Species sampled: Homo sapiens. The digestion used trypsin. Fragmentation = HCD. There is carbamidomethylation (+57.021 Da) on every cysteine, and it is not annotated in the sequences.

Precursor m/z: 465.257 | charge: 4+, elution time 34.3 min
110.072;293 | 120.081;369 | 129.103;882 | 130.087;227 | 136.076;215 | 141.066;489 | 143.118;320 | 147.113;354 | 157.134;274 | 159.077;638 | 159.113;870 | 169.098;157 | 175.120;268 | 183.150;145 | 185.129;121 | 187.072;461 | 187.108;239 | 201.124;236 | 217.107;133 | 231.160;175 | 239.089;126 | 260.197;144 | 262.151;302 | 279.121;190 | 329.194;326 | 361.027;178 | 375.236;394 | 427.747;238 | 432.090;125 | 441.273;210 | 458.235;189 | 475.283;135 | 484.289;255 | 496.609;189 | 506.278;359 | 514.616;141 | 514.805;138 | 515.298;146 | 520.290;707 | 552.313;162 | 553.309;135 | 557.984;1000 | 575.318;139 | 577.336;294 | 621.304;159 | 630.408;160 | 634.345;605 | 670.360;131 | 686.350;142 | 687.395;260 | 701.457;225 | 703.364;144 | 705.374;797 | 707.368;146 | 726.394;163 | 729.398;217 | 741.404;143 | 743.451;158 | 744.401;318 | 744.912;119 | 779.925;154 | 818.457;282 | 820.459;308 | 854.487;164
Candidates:
  GELAERQQKLAQMLSR: 99%
Molecular formula: C77H136N26O25S
Calculated mass: 1856.9891 Da
Backbone bonds with an ion: 9 of 15
Neutral mass: 1856.999 Da
Peak identities:
ion	m/z
a2	159.077
y1	175.120
b2	187.072
y2	262.151
y3	375.236
y12³⁺	496.609
y4	506.278
y13³⁺	520.290
y14³⁺	557.984
y6	705.374
y13²⁺	779.925
y7	818.457